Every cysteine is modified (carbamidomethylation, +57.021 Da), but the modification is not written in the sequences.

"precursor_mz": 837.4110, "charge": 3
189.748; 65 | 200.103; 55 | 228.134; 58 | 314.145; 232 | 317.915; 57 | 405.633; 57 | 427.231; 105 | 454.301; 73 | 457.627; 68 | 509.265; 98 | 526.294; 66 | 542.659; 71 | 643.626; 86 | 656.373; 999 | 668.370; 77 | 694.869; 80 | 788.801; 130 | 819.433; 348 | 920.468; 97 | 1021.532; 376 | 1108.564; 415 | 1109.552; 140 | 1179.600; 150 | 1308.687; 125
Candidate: ANQLVSDQEFAQASTTYPVSTPR (90%)
Chemical formula: C108H168N30O39; Share of listed intensity explained: 68%; Species: Paramecium tetraurelia; Observed mass: 2509.211 Da; Order taken from the database: A1-Q3, S6-Q12, P18-R23
Annotated peaks: 200.103 [int AQ]; 314.145 [b_3]; 427.231 [b_4]; 526.294 [b_5]; 656.373 [y_6]; 819.433 [y_7]; 1021.532 [y_9]; 1108.564 [y_10]; 1179.600 [y_11]

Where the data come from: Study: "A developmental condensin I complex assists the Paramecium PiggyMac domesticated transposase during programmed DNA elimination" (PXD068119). Species: Paramecium tetraurelia. Digestion: trypsin. Run on timsTOF Pro 2.